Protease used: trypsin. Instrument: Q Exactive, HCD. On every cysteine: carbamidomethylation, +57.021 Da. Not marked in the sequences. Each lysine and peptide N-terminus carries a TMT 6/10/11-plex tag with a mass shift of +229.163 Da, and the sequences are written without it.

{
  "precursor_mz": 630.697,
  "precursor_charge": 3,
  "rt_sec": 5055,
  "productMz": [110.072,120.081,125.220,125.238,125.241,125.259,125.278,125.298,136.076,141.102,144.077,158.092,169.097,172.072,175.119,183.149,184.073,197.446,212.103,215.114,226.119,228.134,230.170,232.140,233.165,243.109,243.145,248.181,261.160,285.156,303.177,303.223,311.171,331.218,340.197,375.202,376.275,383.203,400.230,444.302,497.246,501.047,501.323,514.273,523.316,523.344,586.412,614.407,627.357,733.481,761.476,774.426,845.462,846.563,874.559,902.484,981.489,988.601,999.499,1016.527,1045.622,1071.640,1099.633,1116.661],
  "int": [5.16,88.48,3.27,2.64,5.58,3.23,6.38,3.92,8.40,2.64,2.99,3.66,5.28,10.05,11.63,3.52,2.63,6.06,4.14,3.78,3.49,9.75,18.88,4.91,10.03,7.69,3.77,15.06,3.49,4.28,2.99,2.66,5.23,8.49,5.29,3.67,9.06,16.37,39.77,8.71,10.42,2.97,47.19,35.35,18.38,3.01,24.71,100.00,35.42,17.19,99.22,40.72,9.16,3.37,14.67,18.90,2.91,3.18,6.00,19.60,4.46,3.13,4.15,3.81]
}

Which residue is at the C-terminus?
Residue: arginine (R).

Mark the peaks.
y(1) 175.119
y(2) 232.140
y(3) 303.177
y(4) 400.230
y(5) 514.273
y(6) 627.357
y(7) 774.426
y(8) 845.462
y(9) 902.484
y(10) 1016.527
b(1) 331.218
b(2) 444.302
b(3) 501.323
b(4) 614.407
b(5) 761.476
b(6) 874.559
b(7) 988.601
b(8) 1045.622
b(9) 1116.661
y(1)-NH3 158.092
y(2)-NH3 215.114
y(4)-NH3 383.203
y(5)-NH3 497.246
y(10)-NH3 999.499
b(9)-NH3 1099.633
a(1) 303.223
a(4) 586.412
a(5) 733.481
a(6) 846.563
internal PA-CO 141.102
internal NG-CO 144.077
internal PA 169.097
internal NG 172.072
internal NP 212.103
internal PAG 226.119
internal IN 228.134
internal LF-CO 233.165
internal NGA 243.109
internal LF 261.160
internal ING 285.156
internal FIN 375.202
imm(F) 120.081
cleaved tag 230.170

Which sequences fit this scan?
* TLGLFINGAFLNPAGR, 99%

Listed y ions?
y1, y2, y3, y4, y5, y6, y7, y8, y9 and y10.

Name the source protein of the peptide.
Aldehyde dehydrogenase 16 family, member A1 (aldh16a1, A0A8C4Z188), residues 49 to 64.

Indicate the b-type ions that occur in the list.
b1, b2, b3, b4, b5, b6, b7, b8 and b9.

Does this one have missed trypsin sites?
None present.